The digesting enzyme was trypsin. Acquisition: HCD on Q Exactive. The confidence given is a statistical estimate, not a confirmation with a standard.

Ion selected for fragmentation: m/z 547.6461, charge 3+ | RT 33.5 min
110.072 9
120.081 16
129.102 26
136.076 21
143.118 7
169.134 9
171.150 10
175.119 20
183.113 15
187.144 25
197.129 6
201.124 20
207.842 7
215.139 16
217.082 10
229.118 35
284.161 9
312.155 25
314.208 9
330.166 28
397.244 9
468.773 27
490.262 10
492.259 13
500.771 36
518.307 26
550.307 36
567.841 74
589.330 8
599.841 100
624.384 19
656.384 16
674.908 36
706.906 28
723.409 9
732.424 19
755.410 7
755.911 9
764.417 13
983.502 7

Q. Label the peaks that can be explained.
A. 599.84 -> y10++, 567.84 -> y10-CH4SO++, 500.77 -> y8++, 550.31 -> y9++, 674.91 -> y12-CH4SO++, 229.12 -> b2, 330.17 -> b3, 706.91 -> y12++, 468.77 -> y8-CH4SO++, 518.31 -> y9-CH4SO++, 312.16 -> b3-H2O, 187.14 -> int(TI-CO), 201.12 -> a2, 175.12 -> y1, 624.38 -> y11-CH4SO++, 732.42 -> y13-CH4SO++, 215.14 -> int(TI), 656.38 -> y11++, 764.42 -> y13++, 492.26 -> y8-NH3++, 217.08 -> int(DT), 755.91 -> y13-NH3++, 397.24 -> int(VVPT), 314.21 -> int(TIV), 169.13 -> int(VP-CO), 983.50 -> y8-NH3, 755.41 -> y13-H2O++, 197.13 -> int(VP)

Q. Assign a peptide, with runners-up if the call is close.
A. LDTIVVPTNRPM(ox)IR (99%)

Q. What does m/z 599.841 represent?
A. For m/z 599.841, the assignment is y10++: the last 10 residues (VVPTNRPMIR), charge 2+.

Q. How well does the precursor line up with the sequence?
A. Against the calculated m/z of 547.6433, the error is +5.2 ppm.

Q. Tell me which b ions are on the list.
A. b2 and b3.